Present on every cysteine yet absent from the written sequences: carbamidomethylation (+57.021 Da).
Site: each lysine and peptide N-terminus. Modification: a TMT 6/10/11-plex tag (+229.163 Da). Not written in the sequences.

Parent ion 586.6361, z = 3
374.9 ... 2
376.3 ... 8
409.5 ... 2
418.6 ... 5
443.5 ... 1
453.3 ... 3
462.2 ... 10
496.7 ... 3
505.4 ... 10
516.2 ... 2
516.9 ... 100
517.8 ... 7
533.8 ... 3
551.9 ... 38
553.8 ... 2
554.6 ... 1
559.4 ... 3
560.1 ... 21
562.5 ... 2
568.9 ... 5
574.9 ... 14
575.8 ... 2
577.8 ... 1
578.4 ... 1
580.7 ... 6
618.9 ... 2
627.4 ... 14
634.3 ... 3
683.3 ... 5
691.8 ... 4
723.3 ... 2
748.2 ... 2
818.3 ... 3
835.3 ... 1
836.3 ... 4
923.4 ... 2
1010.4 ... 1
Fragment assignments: y1 at 376.3, b6 2+ or y6 2+ at 462.2, b7-H2O 2+ at 496.7, y2 at 505.4, parent-H2O 3+ at 580.7, b9 2+ at 627.4, y3 at 634.3, b10 2+ at 691.8, b5 at 836.3, b6 at 923.4
Proposed sequence: YDSQLSSNEEK
P(correct): 99%
Theoretical neutral mass: 1756.8885 Da
Precursor error: -1.2 ppm
Share of listed intensity explained: 22%
Cleavages seen: 5 of 10
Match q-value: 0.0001
Observed mass: 1756.886 Da
Residues whose order the peaks leave open: Y1-L5, S7-N8

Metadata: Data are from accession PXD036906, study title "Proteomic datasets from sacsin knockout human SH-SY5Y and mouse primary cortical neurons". This one is from Mus musculus. Protein cleavage by trypsin. Precursors were fragmented using CID. Expect fragment mass errors of up to 0.5 m/z.